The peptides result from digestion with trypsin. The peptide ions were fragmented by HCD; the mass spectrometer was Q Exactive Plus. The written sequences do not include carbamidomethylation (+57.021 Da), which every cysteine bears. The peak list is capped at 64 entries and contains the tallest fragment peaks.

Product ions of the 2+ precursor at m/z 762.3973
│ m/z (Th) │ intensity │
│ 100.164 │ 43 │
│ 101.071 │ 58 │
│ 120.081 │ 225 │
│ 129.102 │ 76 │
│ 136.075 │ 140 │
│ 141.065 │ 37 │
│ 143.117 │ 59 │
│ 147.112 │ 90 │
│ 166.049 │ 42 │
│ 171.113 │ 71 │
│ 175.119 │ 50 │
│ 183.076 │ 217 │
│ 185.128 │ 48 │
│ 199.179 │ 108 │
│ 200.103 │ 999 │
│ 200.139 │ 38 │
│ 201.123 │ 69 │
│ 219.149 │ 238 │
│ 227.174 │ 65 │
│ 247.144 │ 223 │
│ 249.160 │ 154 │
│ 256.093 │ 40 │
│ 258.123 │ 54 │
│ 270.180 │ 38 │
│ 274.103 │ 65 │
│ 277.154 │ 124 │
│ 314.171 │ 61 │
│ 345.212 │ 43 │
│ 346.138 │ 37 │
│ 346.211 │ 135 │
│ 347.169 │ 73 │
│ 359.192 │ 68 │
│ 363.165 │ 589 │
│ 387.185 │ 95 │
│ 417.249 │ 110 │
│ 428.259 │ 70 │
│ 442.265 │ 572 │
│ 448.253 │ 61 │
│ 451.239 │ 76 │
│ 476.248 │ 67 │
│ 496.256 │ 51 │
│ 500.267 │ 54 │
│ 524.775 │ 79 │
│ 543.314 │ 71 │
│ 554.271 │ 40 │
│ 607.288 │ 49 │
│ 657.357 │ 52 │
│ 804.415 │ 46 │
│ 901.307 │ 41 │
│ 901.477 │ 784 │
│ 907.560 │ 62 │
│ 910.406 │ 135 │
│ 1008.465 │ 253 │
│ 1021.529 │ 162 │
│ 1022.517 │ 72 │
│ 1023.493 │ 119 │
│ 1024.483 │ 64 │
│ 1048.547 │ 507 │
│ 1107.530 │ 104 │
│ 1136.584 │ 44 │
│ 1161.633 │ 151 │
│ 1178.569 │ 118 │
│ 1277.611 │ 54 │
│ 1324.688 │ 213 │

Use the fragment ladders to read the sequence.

The precursor ion at m/z 762.3973 carries charge 2+, so its neutral mass is 1522.780 Da.

Beginning at water plus a proton (19.018), read the y ions from the C-terminus:
y1 147.112: +128.094 = K
y3 345.212: +198.100 = tentatively P + T, order unknown
y4 442.265: +97.053 = P
y5 543.314: +101.049 = T
y6 657.357: +114.043 = N
y7 804.415: +147.058 = F
y8 901.477: +97.062 = P
y9 1048.547: +147.070 = F
y10 1161.633: +113.086 = L/I
y11 1324.688: +163.055 = Y
Final y -> MH+: 199.10 = tentatively A + Q, order unknown

b ladder, starting at 1.007 for a proton, read from the N-terminus:
b2 200.103: +199.096 = tentatively A + Q, order unknown
b3 363.165: +163.062 = Y
b4 476.248: +113.083 = L/I

These steps get as far as {199.096}YLFPFNTP{198.100}K, leaving the gaps open. L stands for leucine or isoleucine, which have the same mass.

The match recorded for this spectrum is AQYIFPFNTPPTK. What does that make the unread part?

AQ accounts for the 199.096 gap (calc. 199.096).
PT accounts for the 198.100 gap (calc. 198.100).
Total: 1522.782 Da calculated, 1522.780 Da from the precursor.

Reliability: almost certain, 99%
Ions assigned: 101.071 immonium Q; 120.081 immonium F; 129.102 y1-H2O; 136.075 immonium Y; 147.112 y1; 183.076 b2-NH3; 200.103 b2; 249.160 int. YI-CO; 277.154 int. YI; 345.212 y3; 346.138 b3-NH3; 363.165 b3; 442.265 y4; 448.253 a4; 451.239 y8++; 476.248 b4; 524.775 y9++; 543.314 y5; 657.357 y6; 804.415 y7; 901.477 y8; 1048.547 y9; 1161.633 y10; 1324.688 y11